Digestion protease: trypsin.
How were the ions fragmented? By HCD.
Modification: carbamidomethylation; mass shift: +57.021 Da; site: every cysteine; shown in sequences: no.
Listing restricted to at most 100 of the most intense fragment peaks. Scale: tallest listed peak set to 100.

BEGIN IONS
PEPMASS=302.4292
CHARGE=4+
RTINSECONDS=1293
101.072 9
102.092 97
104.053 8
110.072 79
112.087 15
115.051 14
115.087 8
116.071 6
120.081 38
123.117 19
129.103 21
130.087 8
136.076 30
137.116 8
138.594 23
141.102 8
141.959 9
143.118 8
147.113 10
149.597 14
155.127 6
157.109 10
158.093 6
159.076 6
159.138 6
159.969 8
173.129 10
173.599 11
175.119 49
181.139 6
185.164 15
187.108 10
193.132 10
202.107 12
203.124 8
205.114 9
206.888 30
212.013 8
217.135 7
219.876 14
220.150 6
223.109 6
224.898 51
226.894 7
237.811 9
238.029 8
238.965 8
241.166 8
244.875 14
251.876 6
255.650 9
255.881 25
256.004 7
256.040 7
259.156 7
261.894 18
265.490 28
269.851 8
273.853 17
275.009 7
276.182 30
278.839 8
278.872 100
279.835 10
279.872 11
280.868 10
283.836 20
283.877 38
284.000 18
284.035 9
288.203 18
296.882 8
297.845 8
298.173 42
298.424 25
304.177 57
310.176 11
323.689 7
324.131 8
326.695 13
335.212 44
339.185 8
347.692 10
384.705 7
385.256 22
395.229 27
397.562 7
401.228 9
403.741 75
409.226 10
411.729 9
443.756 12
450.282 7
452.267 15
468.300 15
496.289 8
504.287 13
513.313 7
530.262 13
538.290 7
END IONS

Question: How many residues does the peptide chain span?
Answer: 9 residues in total.

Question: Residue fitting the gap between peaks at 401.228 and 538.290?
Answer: Peak-to-peak difference 137.062; matches histidine (H), residue mass 137.059.

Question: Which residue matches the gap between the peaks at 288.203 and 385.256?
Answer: The peaks are 97.053 apart, matching proline (P) with residue mass 97.053.

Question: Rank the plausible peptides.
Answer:
  RFPHRQPLR	99%

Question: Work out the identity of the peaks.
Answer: 101.072 (immonium Q); 110.072 (immonium H); 112.087 (immonium R-NH3); 120.081 (immonium F); 157.109 (y1-H2O); 158.093 (y1-NH3); 175.119 (y1); 193.132 (y3²⁺); 276.182 (a2); 288.203 (y2); 298.173 (prec-NH3⁴⁺); 298.424 (prec-NH3⁴⁺+i); 304.177 (b2); 326.695 (y5-NH3²⁺); 335.212 (y5²⁺); 339.185 (b5-NH3²⁺); 385.256 (y3); 395.229 (y6-NH3²⁺); 401.228 (b3); 403.741 (y6²⁺); 411.729 (b6²⁺); 443.756 (y7-NH3²⁺); 452.267 (y7²⁺); 496.289 (y4-NH3); 513.313 (y4); 538.290 (b4)

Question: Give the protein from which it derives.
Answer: Large ribosomal subunit protein mL38 (MRPL38, Q96DV4), residues 356 to 364.